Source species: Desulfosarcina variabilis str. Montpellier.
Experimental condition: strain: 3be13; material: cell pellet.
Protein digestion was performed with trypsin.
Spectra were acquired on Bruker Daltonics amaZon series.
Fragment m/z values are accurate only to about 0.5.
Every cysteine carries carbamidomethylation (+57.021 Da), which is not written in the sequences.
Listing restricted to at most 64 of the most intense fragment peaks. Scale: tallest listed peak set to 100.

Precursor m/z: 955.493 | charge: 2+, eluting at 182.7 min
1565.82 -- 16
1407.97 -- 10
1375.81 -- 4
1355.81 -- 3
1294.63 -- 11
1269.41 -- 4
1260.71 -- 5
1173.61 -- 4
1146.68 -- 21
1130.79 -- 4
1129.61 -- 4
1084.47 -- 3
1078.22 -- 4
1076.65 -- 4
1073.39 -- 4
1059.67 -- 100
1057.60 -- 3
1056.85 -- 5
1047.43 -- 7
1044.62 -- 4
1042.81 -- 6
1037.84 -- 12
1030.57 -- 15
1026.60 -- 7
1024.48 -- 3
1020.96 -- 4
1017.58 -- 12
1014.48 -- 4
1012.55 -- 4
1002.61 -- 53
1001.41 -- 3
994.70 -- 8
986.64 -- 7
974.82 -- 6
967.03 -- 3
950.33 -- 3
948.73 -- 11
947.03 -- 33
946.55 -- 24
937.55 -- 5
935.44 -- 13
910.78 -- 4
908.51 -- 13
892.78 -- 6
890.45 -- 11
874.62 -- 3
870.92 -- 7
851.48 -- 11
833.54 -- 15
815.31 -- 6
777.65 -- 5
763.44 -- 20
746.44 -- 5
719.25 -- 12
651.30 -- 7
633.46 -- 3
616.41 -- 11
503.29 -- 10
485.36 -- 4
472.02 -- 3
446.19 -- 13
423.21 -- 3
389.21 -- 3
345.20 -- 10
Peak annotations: 345.20 y3 +PTK, 446.19 y4 +T, 503.29 y5 +G, 616.41 y6 +I, 763.44 y7 +F, 1002.61 y10 +PAA, 1059.67 y11 +G, 1146.68 y12 +S, 389.21 b4, 651.30 b6 +FD, 851.48 b8 +LS, 908.51 b9 +G, 1076.65 b11 +PA, 1294.63 b13 +AF, 1565.82 b16 +IGT, 485.36 y5-H2O, 633.46 b6-H2O, 833.54 b8-H2O, 890.45 b9-H2O, 946.55 prec-H2O²⁺
Top hit: IGAFFDLSGPAAFIGTPTK
Probability correct: 0.99
Chemical formula: C91H136N20O25 | Intensity explained: 56% | Bonds covered: 11 of 18 | Protein match: Branched-chain amino acid ABC transporter substrate-binding protein (livK-1, A0A5K7ZAU4) | Observed mass: 1908.971 Da | Order not shown by the fragments: I1-F4, F5-D6, P10-A11, P17-K19